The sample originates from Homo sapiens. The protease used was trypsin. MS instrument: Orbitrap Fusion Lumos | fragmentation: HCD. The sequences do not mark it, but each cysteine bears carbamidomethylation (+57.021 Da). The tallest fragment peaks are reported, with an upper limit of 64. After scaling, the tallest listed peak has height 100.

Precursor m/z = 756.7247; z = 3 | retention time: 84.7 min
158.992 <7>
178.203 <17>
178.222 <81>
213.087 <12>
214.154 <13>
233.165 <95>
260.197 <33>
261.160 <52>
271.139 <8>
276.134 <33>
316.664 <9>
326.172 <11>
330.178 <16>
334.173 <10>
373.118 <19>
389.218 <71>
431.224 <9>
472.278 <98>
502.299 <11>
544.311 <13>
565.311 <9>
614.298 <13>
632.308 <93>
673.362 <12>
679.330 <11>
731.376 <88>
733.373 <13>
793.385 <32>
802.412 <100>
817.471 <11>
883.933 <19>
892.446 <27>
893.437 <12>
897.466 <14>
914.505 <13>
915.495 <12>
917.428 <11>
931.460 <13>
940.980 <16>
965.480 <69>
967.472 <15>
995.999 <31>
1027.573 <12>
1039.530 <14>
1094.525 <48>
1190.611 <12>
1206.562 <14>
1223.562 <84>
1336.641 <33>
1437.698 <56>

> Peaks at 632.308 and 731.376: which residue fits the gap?
gap=99.068; residue=valine (V); residue mass=99.068

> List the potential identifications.
IFQISK(gg)TIEEYAVCPDLK - 99%

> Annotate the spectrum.
802.412 y7
472.278 y4
233.165 a2
632.308 y5
731.376 y6
1223.562 y10
389.218 b3
965.480 y8
1437.698 y12
261.160 b2
1094.525 y9
1336.641 y11
260.197 y2
276.134 int FQ
883.933 y14²⁺
373.118 int CPD
330.178 int SK(gg)
544.311 int ISK(gg)T
914.505 b7-H2O
614.298 y5-H2O
915.495 b7-NH3
213.087 int PD
502.299 b4
326.172 int PDL
431.224 int SK(gg)T

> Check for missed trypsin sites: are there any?
None.